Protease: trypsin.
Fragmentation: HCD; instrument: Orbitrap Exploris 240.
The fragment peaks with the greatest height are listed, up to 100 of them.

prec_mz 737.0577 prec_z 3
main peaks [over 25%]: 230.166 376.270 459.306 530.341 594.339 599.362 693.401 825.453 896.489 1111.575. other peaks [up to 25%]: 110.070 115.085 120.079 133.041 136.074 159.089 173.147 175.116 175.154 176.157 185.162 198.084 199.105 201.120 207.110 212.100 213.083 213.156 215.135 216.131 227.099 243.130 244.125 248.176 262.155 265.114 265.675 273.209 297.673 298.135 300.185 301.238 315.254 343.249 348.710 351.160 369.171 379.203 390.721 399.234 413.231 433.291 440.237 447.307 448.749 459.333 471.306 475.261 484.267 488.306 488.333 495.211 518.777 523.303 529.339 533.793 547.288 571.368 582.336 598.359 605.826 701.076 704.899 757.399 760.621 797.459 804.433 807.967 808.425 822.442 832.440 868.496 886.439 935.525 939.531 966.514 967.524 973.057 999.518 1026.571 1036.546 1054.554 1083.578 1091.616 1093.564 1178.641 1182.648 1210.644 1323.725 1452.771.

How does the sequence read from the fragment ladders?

Charge 3+ and m/z 737.0577 put the neutral mass of the precursor at 2208.151 Da.

y-ion series, C-terminus onward, starting at 19.018 (water plus a proton):
y1 376.270: +357.252 = K(+229.16)
y2 523.303: +147.033 = M(+15.99)
y3 594.339: +71.036 = A
y4 757.399: +163.060 = Y
y5 886.439: +129.040 = E
y6 999.518: +113.079 = L/I
Mass difference, last y ion to MH+: 1209.64 = an unresolved gap

b series, reading in from the N-terminus, initial value a proton (1.007):
b1 343.249: +342.242 = L/I with the terminal +229.16
b2 471.306: +128.057 = Q
b3 599.362: +128.056 = Q
b5 825.453: +226.091 = a gap that fits E + P (order open)
b6 896.489: +71.036 = A
b7 967.524: +71.035 = A
b8 1054.554: +87.030 = S
b9 1111.575: +57.021 = G
b10 1210.644: +99.069 = V
b11 1323.725: +113.081 = L/I
b12 1452.771: +129.046 = E

From these steps alone: (tmt)-LQQ[226.091 Da]AASGVLEYAM(ox)K(tmt). Mass does not tell L from I, so L stands for either.

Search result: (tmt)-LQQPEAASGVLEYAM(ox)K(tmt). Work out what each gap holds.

PE weighs 226.095, for the gap of 226.091.
The peptide's calculated mass is 2208.187 Da.

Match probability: 99%
Annotation: 599.362 = b_3+, 1111.575 = b_9+, 693.401 = y_4-CH4SO+, 530.341 = y_3-CH4SO+, 459.306 = y_2-CH4SO+, 376.270 = y_1+, 825.453 = b_5+, 230.166 = tag ion, 594.339 = y_3+, 896.489 = b_6+, 822.442 = y_5-CH4SO+, 471.306 = b_2+, 136.074 = immonium Y, 523.303 = y_2+, 757.399 = y_4+, 227.099 = internal-PE, 935.525 = y_6-CH4SO+, 967.524 = b_7+, 298.135 = internal-PEA, 886.439 = y_5+, 1210.644 = b_10+, 343.249 = b_1+, 571.368 = a_3+, 243.130 = internal-LE, 315.254 = a_1+, 199.105 = internal-PE-CO, 999.518 = y_6+, 1054.554 = b_8+, 1093.564 = b_9-H2O+, 1182.648 = a_10+, 797.459 = a_5+, 297.673 = y_3++, 868.496 = a_6+, 215.135 = internal-LE-CO, 379.203 = y_4++, 185.162 = internal-VL-CO, 244.125 = internal-SGV, 939.531 = a_7+, 1091.616 = y_8-CH4SO+, 265.675 = y_3-CH4SO++, 1452.771 = b_12+, 1178.641 = y_9-CH4SO+, 808.425 = b_5-NH3+, 213.156 = internal-VL, 1083.578 = a_9+, 369.171 = internal-PEAA, 1036.546 = b_8-H2O+, 582.336 = b_3-NH3+, 1323.725 = b_11+, 262.155 = y_2++